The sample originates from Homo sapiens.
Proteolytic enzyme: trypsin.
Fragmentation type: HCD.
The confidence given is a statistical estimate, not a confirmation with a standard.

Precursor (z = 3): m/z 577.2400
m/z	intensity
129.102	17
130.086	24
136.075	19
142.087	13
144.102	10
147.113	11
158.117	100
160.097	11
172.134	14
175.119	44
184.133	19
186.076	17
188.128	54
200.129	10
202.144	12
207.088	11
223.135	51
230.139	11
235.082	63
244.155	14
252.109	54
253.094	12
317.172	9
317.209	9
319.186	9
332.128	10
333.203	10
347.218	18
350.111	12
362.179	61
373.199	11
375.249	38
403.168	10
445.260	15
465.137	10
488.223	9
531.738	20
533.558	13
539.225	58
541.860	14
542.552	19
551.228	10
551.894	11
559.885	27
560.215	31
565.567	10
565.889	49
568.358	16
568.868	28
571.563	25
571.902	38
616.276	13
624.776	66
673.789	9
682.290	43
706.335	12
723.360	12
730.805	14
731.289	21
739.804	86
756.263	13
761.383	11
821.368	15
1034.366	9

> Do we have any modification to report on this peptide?
No.

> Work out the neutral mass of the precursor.
1728.698 Da, the result of (m/z minus 1.00728) times 3.

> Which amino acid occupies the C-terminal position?
Arginine, R.

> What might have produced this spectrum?
NHDDWSHDYDNRR
Confidence: 0.99

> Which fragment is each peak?
136.075 [imm(Y)], 175.119 [y1], 223.135 [y3++], 235.082 [b2-NH3], 252.109 [b2], 253.094 [int. HD], 350.111 [b3-NH3], 362.179 [y5++], 445.260 [y3], 465.137 [b4-NH3], 488.223 [y7++], 531.738 [y8++], 539.225 [y12+++], 571.563 [precursor-NH3+++], 571.902 [precursor-NH3+++ isotope], 624.776 [y9++], 682.290 [y10++], 730.805 [y11-H2O++], 731.289 [y11-NH3++], 739.804 [y11++]